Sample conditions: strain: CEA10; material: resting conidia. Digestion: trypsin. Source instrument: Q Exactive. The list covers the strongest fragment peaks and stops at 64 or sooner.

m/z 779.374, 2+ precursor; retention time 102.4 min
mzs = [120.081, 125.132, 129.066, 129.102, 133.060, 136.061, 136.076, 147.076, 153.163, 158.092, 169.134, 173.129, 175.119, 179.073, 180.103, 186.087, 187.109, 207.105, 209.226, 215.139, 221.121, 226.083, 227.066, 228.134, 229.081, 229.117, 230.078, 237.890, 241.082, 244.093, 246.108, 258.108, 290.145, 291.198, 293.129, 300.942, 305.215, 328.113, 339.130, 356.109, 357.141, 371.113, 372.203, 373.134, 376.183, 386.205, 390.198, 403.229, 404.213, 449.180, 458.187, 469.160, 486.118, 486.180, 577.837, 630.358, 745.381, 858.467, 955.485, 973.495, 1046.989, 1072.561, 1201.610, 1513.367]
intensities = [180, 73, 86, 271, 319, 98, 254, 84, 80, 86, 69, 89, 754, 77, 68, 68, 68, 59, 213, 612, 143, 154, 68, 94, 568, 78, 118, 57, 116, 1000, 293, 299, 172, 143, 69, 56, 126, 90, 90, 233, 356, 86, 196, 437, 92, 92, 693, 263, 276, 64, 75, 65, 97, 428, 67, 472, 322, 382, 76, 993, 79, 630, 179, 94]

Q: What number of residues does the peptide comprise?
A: A total of 13 residues.

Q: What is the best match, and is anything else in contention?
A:
* [Acetyl]-ADQEVDLDNIIDR [99%]

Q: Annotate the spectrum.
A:
244.093 → int. DQ
973.495 → y8
175.119 → y1
1072.561 → y9
229.081 → b2
630.358 → y5
373.134 → int. DQE
486.180 → b4
858.467 → y7
357.141 → b3
745.381 → y6
258.108 → int. QE
403.229 → y3
1201.610 → y10
290.145 → y2
230.078 → int. DN
228.134 → int. NI
386.205 → y3-NH3
339.130 → b3-H2O
158.092 → y1-NH3
229.117 → int. EV
955.485 → y8-H2O
458.187 → a4
469.160 → b4-NH3

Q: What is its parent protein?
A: Serine/threonine-protein phosphatase (AFUA_1G04950, Q4WJS6, Aspergillus fumigatus), residues 2 to 14.